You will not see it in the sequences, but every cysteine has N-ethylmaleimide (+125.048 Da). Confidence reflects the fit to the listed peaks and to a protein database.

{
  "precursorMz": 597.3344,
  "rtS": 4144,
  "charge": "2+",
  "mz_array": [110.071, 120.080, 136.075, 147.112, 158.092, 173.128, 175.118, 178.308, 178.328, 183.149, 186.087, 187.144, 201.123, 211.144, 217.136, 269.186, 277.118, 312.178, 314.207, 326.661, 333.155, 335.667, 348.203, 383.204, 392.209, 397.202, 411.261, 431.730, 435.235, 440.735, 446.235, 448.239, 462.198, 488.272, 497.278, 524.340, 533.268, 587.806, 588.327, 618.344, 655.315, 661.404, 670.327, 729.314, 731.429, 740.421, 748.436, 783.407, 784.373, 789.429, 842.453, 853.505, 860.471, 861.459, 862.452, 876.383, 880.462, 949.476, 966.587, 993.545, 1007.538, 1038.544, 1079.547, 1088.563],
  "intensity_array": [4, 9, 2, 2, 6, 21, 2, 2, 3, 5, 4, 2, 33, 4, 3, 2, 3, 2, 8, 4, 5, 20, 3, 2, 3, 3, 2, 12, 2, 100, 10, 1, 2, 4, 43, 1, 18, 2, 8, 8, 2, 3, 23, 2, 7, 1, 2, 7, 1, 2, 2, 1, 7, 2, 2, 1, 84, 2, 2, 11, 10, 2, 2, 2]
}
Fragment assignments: 175.118 [y1 +R], 446.235 [y4 +PSS], 533.268 [y5 +S], 670.327 [y6 +H], 335.667 [y6^2+], 783.407 [y7 +L], 392.209 [y7^2+], 880.462 [y8 +P], 440.735 [y8^2+], 993.545 [y9 +L], 497.278 [y9^2+], 201.123 [b2 +SI], 314.207 [b3 +L], 411.261 [b4 +P], 524.340 [b5 +L], 661.404 [b6 +H], 748.436 [b7 +S], 158.092 [y1-NH3], 326.661 [y6-H2O^2+], 383.204 [y7-H2O^2+], 862.452 [y8-H2O], 431.730 [y8-H2O^2+], 488.272 [y9-H2O^2+], 173.128 [a2], 588.327 [precursor-H2O^2+], 183.149 [int. LP-CO], 211.144 [int. LP], 348.203 [int. PLH], 435.235 [int. PLHS], 110.071 [immonium H]
Top candidate: SILPLHSPSSR
Estimated confidence: high
PTMs: none
Chemical formula: C52H88N16O16
Precursor error: -1.8 ppm
Share of listed intensity explained: 81%
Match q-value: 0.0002
Order taken from the database: S1-I2, P8-S10

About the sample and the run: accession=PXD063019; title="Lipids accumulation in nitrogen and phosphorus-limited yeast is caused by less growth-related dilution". Organisms in this study: Yarrowia lipolytica and Rhodotorula toruloides. The study tests whether lipid accumulation in nitrogen- or phosphorus-limited oleaginous yeasts comes from higher lipid biosynthetic flux or from less dilution by growth, using 13C-glucose tracing and quantitative proteomics in Rhodotorula toruloides and Yarrowia lipolytica. These runs are label-free, absolute-quantification proteomics of R. toruloides lysate spiked with the UPS2 standard and fractionated by reverse-phase HPLC. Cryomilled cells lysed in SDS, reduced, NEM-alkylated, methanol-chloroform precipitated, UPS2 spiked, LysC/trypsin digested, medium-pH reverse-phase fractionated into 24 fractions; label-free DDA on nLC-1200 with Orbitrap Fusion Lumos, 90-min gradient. Sample conditions: strain: IFO0880; material: cells; method: label-free data-dependent acquisition, Orbitrap Fusion Lumos. Protease for the digest: trypsin. Acquired with HCD fragmentation.